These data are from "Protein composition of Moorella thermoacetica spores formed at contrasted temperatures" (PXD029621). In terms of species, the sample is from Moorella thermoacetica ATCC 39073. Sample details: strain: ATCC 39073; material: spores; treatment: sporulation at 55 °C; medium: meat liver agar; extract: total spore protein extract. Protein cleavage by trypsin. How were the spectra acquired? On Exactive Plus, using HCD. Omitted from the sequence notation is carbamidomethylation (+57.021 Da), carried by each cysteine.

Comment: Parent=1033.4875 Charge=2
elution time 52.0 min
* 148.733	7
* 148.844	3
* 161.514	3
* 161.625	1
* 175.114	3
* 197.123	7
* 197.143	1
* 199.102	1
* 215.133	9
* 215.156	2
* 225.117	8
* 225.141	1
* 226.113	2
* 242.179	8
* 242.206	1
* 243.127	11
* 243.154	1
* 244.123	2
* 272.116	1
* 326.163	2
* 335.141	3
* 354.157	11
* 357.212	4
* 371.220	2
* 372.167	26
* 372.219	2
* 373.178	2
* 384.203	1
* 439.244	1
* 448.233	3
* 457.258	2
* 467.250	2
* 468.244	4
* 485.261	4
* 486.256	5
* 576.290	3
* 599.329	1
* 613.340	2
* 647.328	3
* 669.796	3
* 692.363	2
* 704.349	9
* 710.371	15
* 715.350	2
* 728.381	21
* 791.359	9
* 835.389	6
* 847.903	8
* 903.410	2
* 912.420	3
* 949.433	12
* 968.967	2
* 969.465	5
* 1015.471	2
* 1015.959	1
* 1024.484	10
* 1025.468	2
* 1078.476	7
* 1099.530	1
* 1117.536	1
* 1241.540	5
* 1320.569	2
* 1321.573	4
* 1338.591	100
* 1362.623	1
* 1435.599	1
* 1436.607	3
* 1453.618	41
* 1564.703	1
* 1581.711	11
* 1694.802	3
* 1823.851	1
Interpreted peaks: internal LKD = 357.212, y3 = 448.233, b4-18 = 467.250, b4 = 485.261, internal ELKD = 486.256, y4 = 576.290, y5 = 647.328, y11^2 = 669.796, y6 = 704.349, b6-18 = 710.371, b6 = 728.381, y13^2 = 791.359, y7 = 835.389, y14^2 = 847.903, y15-18^2 = 903.410, y15^2 = 912.420, y8 = 949.433, y16^2 = 968.967, p-18^2 = 1024.484, y9 = 1078.476, b9-18 = 1099.530, b9 = 1117.536, y10 = 1241.540, y11-18 = 1320.569, y11-17 = 1321.573, y11 = 1338.591, b11 = 1362.623, y12-18 = 1435.599, y12 = 1453.618, y13 = 1581.711, y14 = 1694.802, y15 = 1823.851
Interpretation: EIELKDPYENMGAQLCR - firm, 99%
PTMs: only the fixed ones
Theoretical neutral mass: 2064.9609 Da
Precursor mass error: -0.2 ppm
Share of listed intensity explained: 67%
Backbone bonds with an ion: 14 of 16
Residues the ladder does not order: L15-R17